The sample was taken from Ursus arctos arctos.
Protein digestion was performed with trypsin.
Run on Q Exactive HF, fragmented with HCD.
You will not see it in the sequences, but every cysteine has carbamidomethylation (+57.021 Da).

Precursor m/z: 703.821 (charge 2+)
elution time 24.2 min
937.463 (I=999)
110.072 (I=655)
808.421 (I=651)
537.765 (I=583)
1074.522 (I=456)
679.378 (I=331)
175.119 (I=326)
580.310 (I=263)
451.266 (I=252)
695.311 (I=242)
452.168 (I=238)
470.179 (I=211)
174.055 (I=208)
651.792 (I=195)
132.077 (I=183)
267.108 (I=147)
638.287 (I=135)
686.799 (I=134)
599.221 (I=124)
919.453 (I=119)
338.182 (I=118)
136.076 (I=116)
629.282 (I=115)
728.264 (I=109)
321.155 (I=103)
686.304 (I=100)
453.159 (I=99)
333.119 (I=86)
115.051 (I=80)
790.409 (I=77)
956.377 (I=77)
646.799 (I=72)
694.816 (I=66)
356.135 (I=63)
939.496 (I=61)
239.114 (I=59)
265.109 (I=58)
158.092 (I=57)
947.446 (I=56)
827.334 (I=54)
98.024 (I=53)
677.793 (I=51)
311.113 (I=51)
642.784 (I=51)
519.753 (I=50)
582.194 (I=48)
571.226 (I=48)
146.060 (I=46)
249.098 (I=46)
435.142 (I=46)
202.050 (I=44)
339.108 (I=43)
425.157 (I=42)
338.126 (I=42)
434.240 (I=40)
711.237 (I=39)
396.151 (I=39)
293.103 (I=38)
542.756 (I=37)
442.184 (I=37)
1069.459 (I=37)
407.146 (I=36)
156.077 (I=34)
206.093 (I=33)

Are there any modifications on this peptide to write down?
Yes. Modification entry: dioxidation on W2.

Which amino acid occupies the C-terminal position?
It is arginine (R).

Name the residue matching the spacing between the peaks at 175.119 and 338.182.
gap=163.063; residue=tyrosine (Y); residue mass=163.063

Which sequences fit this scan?
NW[+31.9898]HEEVELYR (prob. 90%)

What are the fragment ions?
110.072,immonium H
136.076,immonium Y
158.092,y1-NH3
175.119,y1
239.114,int. HE-CO
249.098,int. HE-H2O
267.108,int. HE
321.155,y2-NH3
333.119,b2
338.182,y2
356.135,int. W[+31.9898]H
396.151,int. HEE
434.240,y3-NH3
442.184,a3
451.266,y3
452.168,b3-H2O
470.179,b3
537.765,y8++
571.226,a4
580.310,y4
582.194,b4-NH3
599.221,b4
638.287,y9-NH3++
646.799,y9++
679.378,y5
694.816,p-H2O++
695.311,p-NH3++
711.237,b5-NH3
728.264,b5
790.409,y6-H2O
808.421,y6
827.334,b6
919.453,y7-H2O
937.463,y7
956.377,b7
1069.459,b8
1074.522,y8

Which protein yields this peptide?
Apolipoprotein A-I (APOA1, A0A452S0P0, Ursus americanus), residues 130 to 139.

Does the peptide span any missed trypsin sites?
None were missed.

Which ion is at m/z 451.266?
m/z 451.266 is due to y3, that is, the last 3 residues (LYR), charge 1+.